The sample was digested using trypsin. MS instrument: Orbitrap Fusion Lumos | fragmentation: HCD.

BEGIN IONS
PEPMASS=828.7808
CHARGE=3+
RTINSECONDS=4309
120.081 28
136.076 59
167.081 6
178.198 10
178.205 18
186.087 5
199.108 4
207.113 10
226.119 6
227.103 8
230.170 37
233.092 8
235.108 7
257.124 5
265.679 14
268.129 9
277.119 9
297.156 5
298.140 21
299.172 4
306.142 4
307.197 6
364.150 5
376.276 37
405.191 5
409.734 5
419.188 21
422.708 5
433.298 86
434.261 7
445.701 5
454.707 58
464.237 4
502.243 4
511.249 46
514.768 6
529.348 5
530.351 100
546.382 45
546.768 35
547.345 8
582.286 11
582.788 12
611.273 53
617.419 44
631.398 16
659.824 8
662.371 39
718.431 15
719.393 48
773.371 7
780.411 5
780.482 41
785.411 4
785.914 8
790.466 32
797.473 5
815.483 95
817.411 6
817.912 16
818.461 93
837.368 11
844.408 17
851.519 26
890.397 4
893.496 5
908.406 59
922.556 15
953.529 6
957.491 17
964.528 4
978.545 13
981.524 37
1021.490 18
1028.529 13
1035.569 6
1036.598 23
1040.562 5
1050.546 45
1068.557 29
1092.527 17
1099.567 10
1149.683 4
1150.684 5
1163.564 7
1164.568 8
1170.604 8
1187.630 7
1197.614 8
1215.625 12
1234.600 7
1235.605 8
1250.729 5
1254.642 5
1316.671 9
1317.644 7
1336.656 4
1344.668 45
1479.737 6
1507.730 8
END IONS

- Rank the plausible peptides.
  {"(+229.16)-M(+15.99)SM(+15.99)PEALAAATINAAYALGK(+229.16)": "99%"}

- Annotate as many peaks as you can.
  [(376.276, "y1"), (433.298, "y2"), (546.382, "y3"), (617.419, "y4"), (780.482, "y5"), (851.519, "y6"), (922.556, "y7"), (1036.598, "y8"), (1149.683, "y9"), (1250.729, "y10"), (464.237, "b2"), (611.273, "b3"), (837.368, "b5"), (908.406, "b6"), (1021.490, "b7"), (1092.527, "b8"), (1163.564, "b9"), (1234.600, "b10"), (815.483, "y15-H2O^2"), (773.371, "b5-CH4SO"), (844.408, "b6-CH4SO"), (890.397, "b6-H2O"), (957.491, "b7-CH4SO"), (1028.529, "b8-CH4SO"), (1099.567, "b9-CH4SO"), (1170.604, "b10-CH4SO"), (1317.644, "b11-H2O"), (257.124, "internal-NAA"), (298.140, "internal-PEA"), (299.172, "internal-INA"), (306.142, "internal-AAY"), (136.076, "immonium Y"), (230.170, "whole tag"), (1150.684, "y9 13C"), (1164.568, "b9 13C"), (1235.605, "b10 13C")]

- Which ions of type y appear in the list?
  y1, y2, y3, y4, y5, y6, y7, y8, y9 and y10.